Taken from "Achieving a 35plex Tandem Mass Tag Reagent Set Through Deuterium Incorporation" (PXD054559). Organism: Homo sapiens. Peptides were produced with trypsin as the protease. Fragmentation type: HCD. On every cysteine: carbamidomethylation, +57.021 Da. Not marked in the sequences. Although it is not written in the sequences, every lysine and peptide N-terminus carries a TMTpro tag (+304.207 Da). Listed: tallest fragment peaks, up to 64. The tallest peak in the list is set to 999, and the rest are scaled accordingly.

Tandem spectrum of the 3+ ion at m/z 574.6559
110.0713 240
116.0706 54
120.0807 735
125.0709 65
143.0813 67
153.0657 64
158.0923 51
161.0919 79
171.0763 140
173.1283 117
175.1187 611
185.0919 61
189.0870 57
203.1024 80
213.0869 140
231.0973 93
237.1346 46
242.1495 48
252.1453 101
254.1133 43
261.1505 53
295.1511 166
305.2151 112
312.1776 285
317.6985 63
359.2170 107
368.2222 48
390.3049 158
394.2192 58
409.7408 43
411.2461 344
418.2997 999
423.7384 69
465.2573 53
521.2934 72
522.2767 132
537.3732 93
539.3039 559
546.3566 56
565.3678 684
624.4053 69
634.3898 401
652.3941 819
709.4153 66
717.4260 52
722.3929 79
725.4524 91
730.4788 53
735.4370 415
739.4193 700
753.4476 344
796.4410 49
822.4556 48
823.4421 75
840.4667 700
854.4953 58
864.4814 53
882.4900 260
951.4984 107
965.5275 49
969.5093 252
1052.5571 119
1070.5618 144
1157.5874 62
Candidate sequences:
1. LFSTETSLQVHR - 99%
Modifications: only the fixed ones
Chemical formula: C70[13C]7H125N19[15N]2O23
Calculated mass: 1720.9433 Da
Mass error: +1.5 ppm
Matched intensity: 89%
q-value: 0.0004
Source protein: Zinc finger protein 574 (ZNF574, Q6ZN55)
Position in protein: 746-757
Precursor neutral mass: 1720.946 Da
Assignments: 175.1187 (y1) | 312.1776 (y2) | 411.2461 (y3) | 539.3039 (y4) | 739.4193 (y6) | 840.4667 (y7) | 969.5093 (y8) | 1157.5874 (y10) | 418.2997 (b1) | 565.3678 (b2) | 652.3941 (b3) | 753.4476 (b4) | 882.4900 (b5) | 1070.5618 (b7) | 158.0923 (y1-NH3) | 295.1511 (y2-NH3) | 394.2192 (y3-NH3) | 521.2934 (y4-H2O) | 522.2767 (y4-NH3) | 722.3929 (y6-NH3) | 822.4556 (y7-H2O) | 823.4421 (y7-NH3) | 951.4984 (y8-H2O) | 634.3898 (b3-H2O) | 735.4370 (b4-H2O) | 864.4814 (b5-H2O) | 965.5275 (b6-H2O) | 1052.5571 (b7-H2O) | 390.3049 (a1) | 537.3732 (a2) | 624.4053 (a3) | 725.4524 (a4) | 854.4953 (a5) | 161.0919 (int(ST-CO)) | 171.0763 (int(ST-H2O)) | 189.0870 (int(ST)) | 203.1024 (int(TE-CO)) | 213.0869 (int(TE-H2O)) | 231.0973 (int(TE)) | 237.1346 (int(VH)) | 242.1495 (int(LQ)) | 110.0713 (H immonium) | 120.0807 (F immonium) | 305.2151 (tag ion)